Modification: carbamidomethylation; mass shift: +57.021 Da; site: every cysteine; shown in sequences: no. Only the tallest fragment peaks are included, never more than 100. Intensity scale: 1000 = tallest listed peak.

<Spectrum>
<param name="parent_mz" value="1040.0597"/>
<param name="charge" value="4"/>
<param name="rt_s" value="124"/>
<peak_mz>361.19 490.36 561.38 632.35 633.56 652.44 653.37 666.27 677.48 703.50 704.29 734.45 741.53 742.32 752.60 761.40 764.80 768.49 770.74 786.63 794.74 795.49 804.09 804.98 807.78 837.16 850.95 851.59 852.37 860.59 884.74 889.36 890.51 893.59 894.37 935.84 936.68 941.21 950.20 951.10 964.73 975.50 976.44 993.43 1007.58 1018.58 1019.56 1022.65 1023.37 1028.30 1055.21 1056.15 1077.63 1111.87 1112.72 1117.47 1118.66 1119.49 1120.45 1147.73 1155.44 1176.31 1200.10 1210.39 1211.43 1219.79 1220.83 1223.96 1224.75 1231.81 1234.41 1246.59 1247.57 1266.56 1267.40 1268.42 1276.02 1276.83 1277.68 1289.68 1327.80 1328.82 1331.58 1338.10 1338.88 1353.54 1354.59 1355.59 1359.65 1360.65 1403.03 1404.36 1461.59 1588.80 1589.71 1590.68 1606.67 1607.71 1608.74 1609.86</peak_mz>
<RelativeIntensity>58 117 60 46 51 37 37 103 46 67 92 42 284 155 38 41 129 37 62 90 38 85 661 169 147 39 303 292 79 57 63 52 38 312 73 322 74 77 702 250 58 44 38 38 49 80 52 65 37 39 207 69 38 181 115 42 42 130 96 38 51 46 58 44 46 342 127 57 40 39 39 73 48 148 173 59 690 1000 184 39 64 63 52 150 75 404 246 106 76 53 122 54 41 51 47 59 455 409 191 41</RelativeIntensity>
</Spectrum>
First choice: LPTEVEVPVIGGHSGVTILPLLSQ[Deamidated]IPGVSFTEQEAAELTK (low); or LPTEVEVPVIGGHSGVTILPLLSQIPGVSFTEQEAAELTK as its M+1 isotope (low)
The 1 Da shift has two readings: isotope or deamidation.
Precursor neutral mass: 4156.210 Da
Fragment annotation for the leading candidate: 361.19 = y3; 490.36 = y4; 561.38 = y5; 632.35 = y6; 761.40 = y7; 768.49 = b7; 786.63 = b16^2; 804.09 = y15^2; 889.36 = y8; 890.51 = y8 13C; 893.59 = b18^2; 950.20 = b19^2; 1018.58 = y9; 1019.56 = y9 13C; 1055.21 = b21^2; 1077.63 = b10; 1111.87 = b22^2; 1119.49 = y10; 1120.45 = y10 13C; 1219.79 = b24^2; 1266.56 = y11; 1267.40 = b25-H2O^2; 1276.02 = b25^2; 1353.54 = y12; 1354.59 = y12 13C; 1403.03 = b28^2; 1606.67 = y15; 1607.71 = y15 13C

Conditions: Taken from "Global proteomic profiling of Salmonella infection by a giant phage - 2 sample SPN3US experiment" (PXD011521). Enzyme used for proteolysis: trypsin. Measurements were performed with LTQ Orbitrap Velos as the instrument. The fragment scans are low resolution (about ±0.5 m/z).